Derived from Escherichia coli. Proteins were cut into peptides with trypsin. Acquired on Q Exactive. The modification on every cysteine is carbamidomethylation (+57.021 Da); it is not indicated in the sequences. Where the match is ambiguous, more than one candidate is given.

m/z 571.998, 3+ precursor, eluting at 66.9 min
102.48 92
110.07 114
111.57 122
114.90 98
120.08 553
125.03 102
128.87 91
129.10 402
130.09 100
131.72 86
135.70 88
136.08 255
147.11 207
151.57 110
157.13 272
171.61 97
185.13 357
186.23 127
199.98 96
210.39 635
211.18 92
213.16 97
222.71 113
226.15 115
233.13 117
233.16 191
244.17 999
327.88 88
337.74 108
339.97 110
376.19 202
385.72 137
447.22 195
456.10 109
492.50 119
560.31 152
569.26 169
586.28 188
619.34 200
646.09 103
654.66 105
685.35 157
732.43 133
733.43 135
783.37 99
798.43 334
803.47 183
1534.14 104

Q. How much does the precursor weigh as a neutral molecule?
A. 1712.972 Da, found by subtracting 1.00728 from the m/z and multiplying the difference by 3.

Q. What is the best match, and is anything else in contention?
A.
1) VLKDDNLLALFDIPK: very high, 99%

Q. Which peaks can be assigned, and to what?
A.
120.08,imm(F)
129.10,y1-H2O
130.09,y1-NH3
147.11,y1
213.16,b2
226.15,y2-H2O
244.17,y2
376.19,int. LFD
447.22,int. ALFD
619.34,y5
685.35,b6
732.43,y6
798.43,b7
803.47,y7

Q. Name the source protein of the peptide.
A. Bifunctional glutathionylspermidine synthetase/amidase (gss, P0AES0), residues 281 to 295.